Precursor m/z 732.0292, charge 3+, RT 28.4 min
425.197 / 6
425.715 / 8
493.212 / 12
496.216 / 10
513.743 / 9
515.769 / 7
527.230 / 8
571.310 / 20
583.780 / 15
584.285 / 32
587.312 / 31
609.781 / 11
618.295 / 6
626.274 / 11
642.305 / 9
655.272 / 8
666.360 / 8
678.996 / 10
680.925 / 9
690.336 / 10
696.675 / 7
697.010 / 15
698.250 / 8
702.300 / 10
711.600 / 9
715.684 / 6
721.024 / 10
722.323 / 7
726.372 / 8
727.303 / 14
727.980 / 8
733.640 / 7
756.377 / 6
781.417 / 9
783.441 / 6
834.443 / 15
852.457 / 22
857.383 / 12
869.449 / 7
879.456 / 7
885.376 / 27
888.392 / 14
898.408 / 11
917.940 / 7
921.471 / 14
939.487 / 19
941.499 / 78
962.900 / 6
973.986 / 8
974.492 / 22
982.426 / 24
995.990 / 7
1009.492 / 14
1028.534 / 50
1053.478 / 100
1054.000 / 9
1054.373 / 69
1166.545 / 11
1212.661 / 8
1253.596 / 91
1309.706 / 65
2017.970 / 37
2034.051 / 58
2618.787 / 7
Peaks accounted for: 587.31 = y6 | 941.50 = y9 +PTR | 1028.53 = y10 +S | 571.31 = y11(2+) +I | 1212.66 = y12 +A | 1309.71 = y13 +P | 425.20 = b3 +TWH | 722.32 = b6 +AEP | 885.38 = b7 +Y | 982.43 = b8 +P | 1053.48 = b9 +A | 1166.55 = b10 +I | 583.78 = b10(2+) | 1253.60 = b11 +S | 973.99 = b17(2+) | 618.30 = b11-18(2+) | 726.37 = precursor-17(3+)
Candidates:
1. TWHAEPYPAISPTRPELSAA, probability 90%
Monoisotopic mass: 2193.0855 Da; Precursor error: -9.0 ppm; Bonds covered: 9 of 19; Protein's organism: Periconia digitata; Specificity: one end was not made by the enzyme

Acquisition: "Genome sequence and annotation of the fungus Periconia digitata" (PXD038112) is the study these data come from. The biological material was derived from Periconia digitata. Proteins were digested with trypsin. Recorded on timsTOF Pro.